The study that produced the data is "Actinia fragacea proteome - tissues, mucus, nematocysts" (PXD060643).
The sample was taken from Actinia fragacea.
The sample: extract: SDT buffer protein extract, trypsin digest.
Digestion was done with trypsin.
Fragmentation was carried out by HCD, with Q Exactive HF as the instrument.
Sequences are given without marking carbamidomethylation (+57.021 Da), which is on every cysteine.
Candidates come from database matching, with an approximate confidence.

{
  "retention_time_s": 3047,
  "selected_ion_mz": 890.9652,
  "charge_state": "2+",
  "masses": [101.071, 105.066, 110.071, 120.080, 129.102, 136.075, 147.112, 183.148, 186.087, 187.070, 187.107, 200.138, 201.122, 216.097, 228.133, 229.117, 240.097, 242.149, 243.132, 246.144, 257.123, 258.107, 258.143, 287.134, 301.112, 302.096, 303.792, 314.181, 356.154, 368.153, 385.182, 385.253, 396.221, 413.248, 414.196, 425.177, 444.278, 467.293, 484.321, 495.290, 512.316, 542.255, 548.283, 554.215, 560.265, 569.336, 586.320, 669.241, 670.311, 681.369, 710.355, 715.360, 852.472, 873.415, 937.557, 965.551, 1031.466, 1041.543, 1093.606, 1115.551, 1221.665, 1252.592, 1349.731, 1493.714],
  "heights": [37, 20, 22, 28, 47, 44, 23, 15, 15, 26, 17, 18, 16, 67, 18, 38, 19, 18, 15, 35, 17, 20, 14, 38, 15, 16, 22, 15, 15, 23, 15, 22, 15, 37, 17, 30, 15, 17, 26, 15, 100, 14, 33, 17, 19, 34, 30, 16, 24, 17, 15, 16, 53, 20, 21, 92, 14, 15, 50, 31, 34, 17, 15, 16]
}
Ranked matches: {"KANVVGPWIQQQGENL": "99%"}
Modified residues: none
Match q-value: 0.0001
Observed mass: 1779.916 Da
Residues whose order the peaks leave open: K1-A2, G13-E14, N15-L16
Peak labels: 101.071 is imm. Q, 186.087 is internal AN, 187.070 is internal GE, 200.138 is b2, 228.133 is y2-H2O, 229.117 is y2-NH3, 242.149 is internal IQ, 246.144 is y2, 257.123 is internal QQ, 301.112 is internal GEN, 314.181 is b3, 385.182 is internal QQQ, 385.253 is a4, 396.221 is b4-NH3, 413.248 is b4, 414.196 is y4-H2O, 484.321 is a5, 495.290 is b5-NH3, 512.316 is b5, 542.255 is y5-H2O, 560.265 is y5, 569.336 is b6, 670.311 is y6-H2O, 852.472 is b8, 937.557 is a9, 965.551 is b9, 1093.606 is b10, 1115.551 is y9, 1221.665 is b11, 1252.592 is y11-NH3, 1349.731 is b12